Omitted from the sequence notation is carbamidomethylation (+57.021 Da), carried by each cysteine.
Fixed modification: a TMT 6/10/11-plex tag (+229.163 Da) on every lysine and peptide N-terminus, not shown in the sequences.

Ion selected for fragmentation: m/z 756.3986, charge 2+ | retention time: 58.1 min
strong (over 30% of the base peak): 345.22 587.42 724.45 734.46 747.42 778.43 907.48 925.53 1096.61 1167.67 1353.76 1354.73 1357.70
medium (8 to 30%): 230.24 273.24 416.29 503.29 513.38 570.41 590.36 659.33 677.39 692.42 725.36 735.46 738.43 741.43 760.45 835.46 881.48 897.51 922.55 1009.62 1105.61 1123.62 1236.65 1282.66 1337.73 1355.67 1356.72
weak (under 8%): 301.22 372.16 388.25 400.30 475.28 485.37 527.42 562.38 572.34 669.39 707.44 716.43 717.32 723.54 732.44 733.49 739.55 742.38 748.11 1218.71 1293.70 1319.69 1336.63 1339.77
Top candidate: DASSSTFPTLTR 0.99
Mods: only the fixed ones
Molecular formula: C62[13C]4H107N16[15N]O23
Theoretical neutral mass: 1510.7830 Da
Explained intensity: 64%
Backbone bonds with an ion: 10 of 11
Protein match: Fanconi anemia group D2 protein (FANCD2, Q9BXW9)
Residues: 1217-1228
Taxon: Homo sapiens
Precursor neutral mass: 1510.783 Da
Order taken from the database: P8-T9
Fragment matches:
y5	587.42
y6 +F	734.46
y7 +T	835.46
y8 +S	922.55
y9 +S	1009.62
y10 +S	1096.61
y11 +A	1167.67
b1 +D	345.22
b2 +A	416.29
b3 +S	503.29
b4 +S	590.36
b5 +S	677.39
b6 +T	778.43
b7 +F	925.53
b9 +PT	1123.62
b10 +L	1236.65
b11 +T	1337.73
y5-NH3	570.41
y6-H2O	716.43
b3-H2O	485.37
b4-H2O	572.34
b5-H2O	659.33
b6-H2O	760.45
b7-H2O	907.48
b9-H2O	1105.61
b10-H2O	1218.71
b11-H2O	1319.69
a2	388.25
a3	475.28
a4	562.38
a7	897.51
precursor-H2O²⁺	747.42
y6 isotope	735.46

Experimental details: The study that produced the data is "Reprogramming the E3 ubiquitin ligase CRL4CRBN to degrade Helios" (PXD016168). This one is from Homo sapiens. Recorded for this sample: run type: fraction series; strain: Jurkat; material: cells; health: T-cell acute lymphoblastic leukemia cell line; time: 4 hours; tmt channels: vehicle (DMSO) x3, ALV1 1 µM, ALV2 1 µM; fraction: 8. Digested with trypsin. Data were collected with CID fragmentation on Orbitrap Fusion Lumos. Expect fragment mass errors of up to 0.5 m/z.